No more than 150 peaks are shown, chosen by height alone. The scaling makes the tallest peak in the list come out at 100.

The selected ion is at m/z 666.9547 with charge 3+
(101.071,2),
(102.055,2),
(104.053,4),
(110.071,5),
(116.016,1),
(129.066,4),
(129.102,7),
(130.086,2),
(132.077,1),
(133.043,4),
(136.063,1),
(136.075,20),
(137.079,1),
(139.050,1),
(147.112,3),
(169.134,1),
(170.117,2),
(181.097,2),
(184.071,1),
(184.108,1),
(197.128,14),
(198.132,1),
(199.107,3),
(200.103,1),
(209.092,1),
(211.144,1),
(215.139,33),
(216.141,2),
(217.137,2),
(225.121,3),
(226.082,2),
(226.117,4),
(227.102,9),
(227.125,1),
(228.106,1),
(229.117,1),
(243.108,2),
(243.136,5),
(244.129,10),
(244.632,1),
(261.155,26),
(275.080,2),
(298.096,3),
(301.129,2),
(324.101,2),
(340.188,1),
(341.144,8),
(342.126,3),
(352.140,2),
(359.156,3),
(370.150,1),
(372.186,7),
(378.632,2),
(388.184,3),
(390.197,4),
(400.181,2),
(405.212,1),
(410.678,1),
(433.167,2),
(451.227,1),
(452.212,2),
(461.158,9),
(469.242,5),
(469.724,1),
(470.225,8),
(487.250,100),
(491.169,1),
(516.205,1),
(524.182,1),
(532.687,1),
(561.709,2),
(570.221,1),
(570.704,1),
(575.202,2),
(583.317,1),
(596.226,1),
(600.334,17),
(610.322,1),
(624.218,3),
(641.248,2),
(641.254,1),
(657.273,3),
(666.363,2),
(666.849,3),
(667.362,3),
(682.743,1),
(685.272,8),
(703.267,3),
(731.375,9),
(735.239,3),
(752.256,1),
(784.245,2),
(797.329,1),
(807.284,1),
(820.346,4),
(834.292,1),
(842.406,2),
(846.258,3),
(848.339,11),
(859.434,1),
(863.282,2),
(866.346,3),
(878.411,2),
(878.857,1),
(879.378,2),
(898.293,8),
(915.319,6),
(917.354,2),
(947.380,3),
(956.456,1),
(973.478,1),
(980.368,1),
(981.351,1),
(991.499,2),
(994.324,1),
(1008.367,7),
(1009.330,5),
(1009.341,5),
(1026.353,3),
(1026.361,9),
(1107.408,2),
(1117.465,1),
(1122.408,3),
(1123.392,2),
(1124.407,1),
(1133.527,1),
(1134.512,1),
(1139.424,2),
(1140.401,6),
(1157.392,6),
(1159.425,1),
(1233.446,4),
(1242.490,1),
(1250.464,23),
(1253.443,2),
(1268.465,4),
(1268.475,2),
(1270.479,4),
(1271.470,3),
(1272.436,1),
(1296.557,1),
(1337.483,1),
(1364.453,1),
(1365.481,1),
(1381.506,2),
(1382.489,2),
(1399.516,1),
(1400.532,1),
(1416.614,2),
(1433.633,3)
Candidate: EIYC[+57.0215]HYC[+57.0215]NQMIPENK, 99%
Mods: carbamidomethylation on C4 and carbamidomethylation on C7; Elemental formula: C85H127N23O27S3; Theoretical neutral mass: 1997.8434 Da; Mass error: -0.6 ppm; Matched intensity: 67%; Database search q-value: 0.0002; Order not shown by the fragments: E1-I2
Annotation:
  147.112 y1
  261.155 y2
  390.197 y3
  487.250 y4
  244.129 y4++
  600.334 y5
  731.375 y6
  859.434 y7
  973.478 y8
  1296.557 y10
  1433.633 y11
  797.329 y12++
  878.857 y13++
  243.136 b2
  866.346 b6
  1268.475 b9
  1399.516 b10
  129.102 y1-H2O
  130.086 y1-NH3
  372.186 y3-H2O
  469.242 y4-H2O
  470.225 y4-NH3
  842.406 y7-NH3
  956.456 y8-NH3
  1416.614 y11-NH3
  225.121 b2-H2O
  388.184 b3-H2O
  685.272 b5-H2O
  848.339 b6-H2O
  1008.367 b7-H2O
  1122.408 b8-H2O
  1123.392 b8-NH3
  561.709 b8-H2O++
  1250.464 b9-H2O
  1381.506 b10-H2O
  1382.489 b10-NH3
  102.055 a1
  215.139 a2
  199.107 internal-PE-CO
  209.092 internal-PE-H2O
  211.144 internal-IP
  227.102 internal-PE
  243.108 internal-NQ
  275.080 internal-C[+57.0215]N
  298.096 internal-C[+57.0215]H
  301.129 internal-HY
  324.101 internal-YC[+57.0215]
  340.188 internal-IPE
  341.144 internal-PEN
  461.158 internal-YC[+57.0215]H
  575.202 internal-HYC[+57.0215]N
  624.218 internal-YC[+57.0215]HY
  101.071 imm(Q)
  104.053 imm(M)
  110.071 imm(H)
  133.043 imm(C(cam))
  136.075 imm(Y)
  137.079 imm(Y) isotope
  216.141 a2 isotope
  228.106 internal-PE isotope
  244.632 y4++ isotope

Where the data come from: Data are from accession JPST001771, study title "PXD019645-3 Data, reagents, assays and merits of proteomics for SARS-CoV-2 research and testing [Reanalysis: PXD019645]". Sample conditions: material: cells. The sample was digested using trypsin. Instrument = Orbitrap Fusion Lumos.